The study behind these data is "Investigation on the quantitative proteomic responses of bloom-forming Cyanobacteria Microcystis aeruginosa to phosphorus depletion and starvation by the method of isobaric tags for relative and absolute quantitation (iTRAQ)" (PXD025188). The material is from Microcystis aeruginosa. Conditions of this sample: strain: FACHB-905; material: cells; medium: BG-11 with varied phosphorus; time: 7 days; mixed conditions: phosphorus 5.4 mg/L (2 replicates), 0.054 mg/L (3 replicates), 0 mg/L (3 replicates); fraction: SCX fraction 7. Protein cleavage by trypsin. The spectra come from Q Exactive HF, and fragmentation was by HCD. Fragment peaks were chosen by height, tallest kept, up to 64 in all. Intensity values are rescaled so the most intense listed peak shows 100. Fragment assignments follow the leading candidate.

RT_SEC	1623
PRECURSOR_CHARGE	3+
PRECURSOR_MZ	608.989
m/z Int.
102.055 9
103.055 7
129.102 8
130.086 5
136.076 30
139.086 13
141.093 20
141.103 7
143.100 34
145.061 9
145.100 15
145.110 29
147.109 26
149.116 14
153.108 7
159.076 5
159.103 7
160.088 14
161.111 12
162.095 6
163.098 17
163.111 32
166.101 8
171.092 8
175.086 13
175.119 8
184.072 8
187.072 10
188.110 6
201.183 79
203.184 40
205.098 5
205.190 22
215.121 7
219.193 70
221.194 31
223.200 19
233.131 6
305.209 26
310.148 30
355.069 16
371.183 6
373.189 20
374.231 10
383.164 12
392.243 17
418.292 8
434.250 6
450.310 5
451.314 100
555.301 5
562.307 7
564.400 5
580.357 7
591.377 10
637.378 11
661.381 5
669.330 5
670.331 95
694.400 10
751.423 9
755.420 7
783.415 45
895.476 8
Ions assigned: 451.314 y1+ | 580.357 y2+ | 637.378 y3+ | 694.400 y4+ | 751.423 y5+ | 895.476 y7+ | 392.243 b1+ | 555.301 b2+ | 670.331 b3+ | 783.415 b4+ | 755.420 a4+ | 102.055 imm(E) | 136.076 imm(Y) | 305.209 whole tag
Candidate: (+304.21)-SYDLFGSGGGEK(+304.21) (0.99)
Elemental formula: C67[13C]14H125N19[15N]2O26 | Theoretical neutral mass: 1823.9515 Da | Explained intensity: 33% | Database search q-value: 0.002 | Protein match: Iron-sulfur cluster carrier protein (MAE_24150, B0JH85) | Protein positions: 283-294 | Species: Microcystis aeruginosa | Precursor neutral mass: 1823.945 Da